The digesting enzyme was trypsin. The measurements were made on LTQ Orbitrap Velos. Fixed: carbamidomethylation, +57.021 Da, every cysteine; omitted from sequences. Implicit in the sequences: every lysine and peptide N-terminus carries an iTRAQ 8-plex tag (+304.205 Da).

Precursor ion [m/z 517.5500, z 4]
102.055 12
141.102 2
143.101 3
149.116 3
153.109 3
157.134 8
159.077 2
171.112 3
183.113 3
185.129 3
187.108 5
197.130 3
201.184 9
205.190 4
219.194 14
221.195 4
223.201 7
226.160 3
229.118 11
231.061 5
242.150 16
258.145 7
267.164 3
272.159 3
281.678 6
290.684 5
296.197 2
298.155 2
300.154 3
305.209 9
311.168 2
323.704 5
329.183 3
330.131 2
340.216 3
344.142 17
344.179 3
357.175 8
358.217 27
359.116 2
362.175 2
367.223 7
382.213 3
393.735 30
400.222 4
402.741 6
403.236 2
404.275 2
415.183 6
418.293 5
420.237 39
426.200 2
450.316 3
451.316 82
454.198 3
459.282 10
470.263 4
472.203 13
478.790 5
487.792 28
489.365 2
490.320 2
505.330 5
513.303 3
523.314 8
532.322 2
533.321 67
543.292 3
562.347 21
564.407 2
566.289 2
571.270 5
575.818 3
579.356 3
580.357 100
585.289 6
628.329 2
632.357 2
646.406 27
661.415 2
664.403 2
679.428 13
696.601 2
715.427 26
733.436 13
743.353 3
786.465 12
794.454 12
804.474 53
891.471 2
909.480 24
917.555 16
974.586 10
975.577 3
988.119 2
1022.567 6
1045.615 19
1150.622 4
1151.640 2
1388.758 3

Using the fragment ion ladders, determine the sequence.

Charge 4+ and m/z 517.5500 put the neutral mass of the precursor at 2066.171 Da.

y-ion series, C-terminus onward, starting at 19.018 (water plus a proton):
y1 451.316: +432.298 = K(+304.21)
y2 580.357: +129.041 = E
y3 679.428: +99.071 = V
y4 794.454: +115.026 = D
y5 909.480: +115.026 = D
y6 1022.567: +113.087 = L/I
y? 1150.622: +128.055 = maybe Q, or A + G; order not shown
Gap from the last y ion to MH+: 916.56 = a gap, left open

b series from the N-terminal end, starting value H+ (1.007):
b1 420.237: +419.230 = D with the terminal +304.21
b2 533.321: +113.084 = L/I
b3 646.406: +113.085 = L/I
b4 733.436: +87.030 = S
b5 804.474: +71.038 = A
b6 917.555: +113.081 = L/I
b7 974.586: +57.031 = G
b8 1045.615: +71.029 = A
b? 1388.758: +343.143 = a gap, left open
Last b ion to MH+ minus water: 660.41 = a gap, left open

DILSAIGALDDVEK matches; calculated mass 2066.172 Da. Note that the steps do not separate L from I.

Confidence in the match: 0.99
Peak labels: 580.36 y2, 451.32 y1, 533.32 b2, 804.47 b5, 420.24 b1, 646.41 b3, 715.43 b4-H2O, 909.48 y5, 562.35 y2-H2O, 1045.62 b8, 344.14 internal LDD, 242.15 internal AIG, 917.56 b6, 733.44 b4, 679.43 y3, 794.45 y4, 786.47 b5-H2O, 102.06 immonium E, 229.12 internal LD, 974.59 b7, 305.21 whole tag, 357.18 internal GALD, 157.13 internal AI-CO, 281.68 y2-H2O++, 415.18 internal ALDD, 1022.57 y6, 290.68 y2++, 231.06 internal DD, 505.33 a2, 1150.62 y8, 185.13 internal AI, 272.16 internal LSA, 329.18 internal SAIG, 1388.76 b11, 575.82 y8++, 340.22 y3++, 300.15 internal ALD, 171.11 internal IG, 226.16 y1++, 891.47 y5-H2O, 330.13 internal DDV, 159.08 internal SA, 632.36 y9++, 661.42 y3-H2O